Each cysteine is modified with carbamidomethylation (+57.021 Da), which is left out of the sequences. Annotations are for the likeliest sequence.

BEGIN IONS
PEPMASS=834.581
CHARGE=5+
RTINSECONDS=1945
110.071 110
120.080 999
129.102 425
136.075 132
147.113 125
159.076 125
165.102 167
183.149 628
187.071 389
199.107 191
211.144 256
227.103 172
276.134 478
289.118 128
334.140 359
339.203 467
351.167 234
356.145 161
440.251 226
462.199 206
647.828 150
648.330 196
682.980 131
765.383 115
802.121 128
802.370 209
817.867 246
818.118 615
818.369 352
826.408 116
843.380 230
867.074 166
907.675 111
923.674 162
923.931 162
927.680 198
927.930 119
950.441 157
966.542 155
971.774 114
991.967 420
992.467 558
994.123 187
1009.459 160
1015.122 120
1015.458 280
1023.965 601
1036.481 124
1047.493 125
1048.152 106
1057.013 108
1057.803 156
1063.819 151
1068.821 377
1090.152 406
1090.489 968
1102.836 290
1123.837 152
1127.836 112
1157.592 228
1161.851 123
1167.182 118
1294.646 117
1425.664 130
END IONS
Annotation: immonium F at 120.08 | y(26)^3+ isotope at 1090.49 | y(16)^2+ at 1023.97 | y(16)-64^2+ isotope at 992.47 | internal-QPI at 339.20 | y(16)-64^2+ at 991.97 | y(26)^3+ at 1090.15 | b(2) at 187.07 | b(3) at 334.14 | y(16)-17^2+ at 1015.46 | y(9) at 1157.59 | internal-PIQT at 440.25 | b(4) at 462.20 | y(10)^2+ isotope at 648.33 | internal-PEE at 356.15 | y(25)^3+ at 1057.80 | y(27)^3+ at 1123.84 | y(10)^2+ at 647.83 | immonium Y at 136.08 | y(16)^3+ at 682.98 | a(2) at 159.08 | y(10) at 1294.65 | y(23)^3+ at 971.77 | immonium H at 110.07
Ranked matches: {"DAFQPIQTPEEGEEYM[+15.9949]LKPM[+15.9949]NCPHHCEIFAHKPR": "90%"}
PTMs: oxidation on M16 and oxidation on M20
Matched intensity: 48%
Bonds covered: 10 of 33
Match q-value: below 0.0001
Order taken from the database: D1-A2, P5-Q7, G12-K18, P19-H24, C26-R34

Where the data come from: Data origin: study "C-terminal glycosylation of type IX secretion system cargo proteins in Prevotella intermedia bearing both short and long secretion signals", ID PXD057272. The sample was prepared from Prevotella intermedia ATCC 25611 = DSM 20706. Experimental condition: strain: ATCC 25611; medium: brain-heart infusion and tryptic soy broth with hemin, vitamin K and cysteine; time: 24 h growth. The proteins were cleaved with trypsin. Run on Orbitrap Fusion Lumos.